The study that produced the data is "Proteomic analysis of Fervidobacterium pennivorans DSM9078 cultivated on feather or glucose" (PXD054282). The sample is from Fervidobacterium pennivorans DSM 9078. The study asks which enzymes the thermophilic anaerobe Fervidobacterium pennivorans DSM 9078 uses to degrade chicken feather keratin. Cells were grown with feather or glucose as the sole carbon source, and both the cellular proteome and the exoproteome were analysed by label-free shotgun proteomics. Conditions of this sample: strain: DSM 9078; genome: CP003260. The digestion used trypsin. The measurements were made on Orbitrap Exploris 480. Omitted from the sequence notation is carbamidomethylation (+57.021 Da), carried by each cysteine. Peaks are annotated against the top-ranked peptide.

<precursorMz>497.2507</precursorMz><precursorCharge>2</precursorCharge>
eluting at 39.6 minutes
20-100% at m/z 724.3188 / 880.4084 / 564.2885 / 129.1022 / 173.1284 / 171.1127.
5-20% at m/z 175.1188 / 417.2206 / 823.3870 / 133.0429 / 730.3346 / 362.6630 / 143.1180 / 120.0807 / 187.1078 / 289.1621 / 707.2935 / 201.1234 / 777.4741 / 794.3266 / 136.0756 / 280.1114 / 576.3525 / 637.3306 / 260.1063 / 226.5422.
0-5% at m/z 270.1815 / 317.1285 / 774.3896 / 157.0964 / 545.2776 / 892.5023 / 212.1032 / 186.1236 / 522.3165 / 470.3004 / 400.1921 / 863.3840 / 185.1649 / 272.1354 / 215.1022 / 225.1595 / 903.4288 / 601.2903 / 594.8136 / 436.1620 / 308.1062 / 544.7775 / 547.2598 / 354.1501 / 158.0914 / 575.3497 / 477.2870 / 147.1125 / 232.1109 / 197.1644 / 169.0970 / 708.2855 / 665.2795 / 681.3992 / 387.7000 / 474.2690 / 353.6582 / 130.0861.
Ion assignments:
m/z 175.1188: y1 +R
m/z 289.1621: y2 +N
m/z 417.2206: y3 +Q
m/z 564.2885: y4 +F
m/z 724.3188: y5 +C
m/z 362.6630: y5^2
m/z 823.3870: y6 +V
m/z 880.4084: y7 +G
m/z 171.1127: b2 +LG
m/z 270.1815: b3 +V
m/z 158.0914: y1-NH3
m/z 272.1354: y2-NH3
m/z 400.1921: y3-NH3
m/z 547.2598: y4-NH3
m/z 707.2935: y5-NH3
m/z 354.1501: y5-NH3^2
m/z 863.3840: y7-NH3
m/z 143.1180: a2
m/z 129.1022: int GV-CO
m/z 157.0964: int GV
m/z 232.1109: int VC-CO
m/z 260.1063: int VC
m/z 280.1114: int CF-CO
m/z 308.1062: int CF
m/z 317.1285: int GVC
m/z 436.1620: int CFQ
m/z 120.0807: Imm-F
m/z 133.0429: Imm-C(cam)
First choice: LGVCFQNR
Estimated probability: 99%
Mods: only the fixed ones | Chemical formula: C42H68N14O12S | Calculated mass: 992.4862 Da | Cleavages seen: 7 of 7 | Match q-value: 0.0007 | Source protein: Dehydrogenase (Ferpe_2053, H9UF06) | Residues: 128-135 | Neutral mass: 992.487 Da